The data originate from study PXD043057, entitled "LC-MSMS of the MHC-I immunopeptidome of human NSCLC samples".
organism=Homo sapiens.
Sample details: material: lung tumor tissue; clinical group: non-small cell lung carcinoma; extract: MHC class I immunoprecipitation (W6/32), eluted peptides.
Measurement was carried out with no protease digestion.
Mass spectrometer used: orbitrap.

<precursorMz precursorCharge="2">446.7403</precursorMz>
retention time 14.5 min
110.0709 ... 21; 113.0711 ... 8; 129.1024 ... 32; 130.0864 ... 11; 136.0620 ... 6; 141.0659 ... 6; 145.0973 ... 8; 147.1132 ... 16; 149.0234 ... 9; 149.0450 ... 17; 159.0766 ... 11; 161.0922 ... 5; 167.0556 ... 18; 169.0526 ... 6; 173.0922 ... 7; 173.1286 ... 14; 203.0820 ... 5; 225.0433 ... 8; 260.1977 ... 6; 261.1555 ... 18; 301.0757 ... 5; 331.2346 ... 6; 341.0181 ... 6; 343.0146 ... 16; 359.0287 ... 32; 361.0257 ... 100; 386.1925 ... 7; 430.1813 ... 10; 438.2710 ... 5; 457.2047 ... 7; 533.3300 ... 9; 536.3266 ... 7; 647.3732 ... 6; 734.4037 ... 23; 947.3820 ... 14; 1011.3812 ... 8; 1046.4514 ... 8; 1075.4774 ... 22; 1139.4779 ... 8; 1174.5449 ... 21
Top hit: GTSNTTAIK 99%
Modified residues: none
Precursor mass error: -0.1 ppm
Intensity explained: 23%
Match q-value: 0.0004
Order not fixed by the main ion series: G1-T2
Identified fragments: 129.1024 (y1-H2O), 130.0864 (y1-NH3), 141.0659 (b2-H2O), 147.1132 (y1), 159.0766 (b2), 260.1977 (y2), 331.2346 (y3), 533.3300 (y5), 647.3732 (y6), 734.4037 (y7)